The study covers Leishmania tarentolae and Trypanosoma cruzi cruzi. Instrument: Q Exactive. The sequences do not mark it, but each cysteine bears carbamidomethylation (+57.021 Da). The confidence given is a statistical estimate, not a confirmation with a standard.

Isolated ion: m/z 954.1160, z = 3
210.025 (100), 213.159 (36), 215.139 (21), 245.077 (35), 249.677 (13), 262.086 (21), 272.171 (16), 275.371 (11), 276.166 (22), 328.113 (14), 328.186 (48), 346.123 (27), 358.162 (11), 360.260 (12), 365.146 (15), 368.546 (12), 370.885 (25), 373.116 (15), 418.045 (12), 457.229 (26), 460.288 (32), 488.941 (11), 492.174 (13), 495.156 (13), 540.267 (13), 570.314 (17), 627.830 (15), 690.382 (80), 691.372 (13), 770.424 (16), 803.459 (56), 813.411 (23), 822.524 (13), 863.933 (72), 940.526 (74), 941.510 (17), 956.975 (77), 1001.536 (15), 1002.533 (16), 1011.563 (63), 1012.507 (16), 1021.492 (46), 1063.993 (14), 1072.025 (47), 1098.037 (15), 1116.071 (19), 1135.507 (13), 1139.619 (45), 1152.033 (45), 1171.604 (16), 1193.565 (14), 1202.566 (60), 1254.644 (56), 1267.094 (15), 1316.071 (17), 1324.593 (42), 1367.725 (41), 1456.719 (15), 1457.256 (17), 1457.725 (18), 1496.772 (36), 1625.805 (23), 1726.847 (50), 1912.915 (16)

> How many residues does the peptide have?
Residues: 24.

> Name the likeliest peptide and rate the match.
VLDETCTEWTEELDQAHITEAITR
Posterior probability: 99%

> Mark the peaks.
213.159 -> b2 | 215.139 -> internal IT | 245.077 -> internal DE | 262.086 -> internal TC | 276.166 -> y2 | 328.113 -> internal DET-H2O | 328.186 -> b3 | 346.123 -> internal DET | 358.162 -> internal LDE | 457.229 -> b4 | 460.288 -> y4 | 492.174 -> internal ETCT | 540.267 -> b5-H2O | 570.314 -> y10(2+) | 627.830 -> y11(2+) | 690.382 -> y6 | 803.459 -> y7 | 813.411 -> y14(2+) | 863.933 -> y15(2+) | 940.526 -> y8 | 956.975 -> y16(2+) | 1011.563 -> y9 | 1012.507 -> y17-H2O(2+) | 1021.492 -> y17(2+) | 1072.025 -> y18(2+) | 1139.619 -> y10 | 1152.033 -> y19(2+) | 1193.565 -> y20-H2O(2+) | 1202.566 -> y20(2+) | 1254.644 -> y11 | 1267.094 -> y21(2+) | 1316.071 -> y22-NH3(2+) | 1324.593 -> y22(2+) | 1367.725 -> y12 | 1496.772 -> y13 | 1625.805 -> y14 | 1726.847 -> y15 | 1912.915 -> y16

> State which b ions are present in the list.
b2, b3 and b4.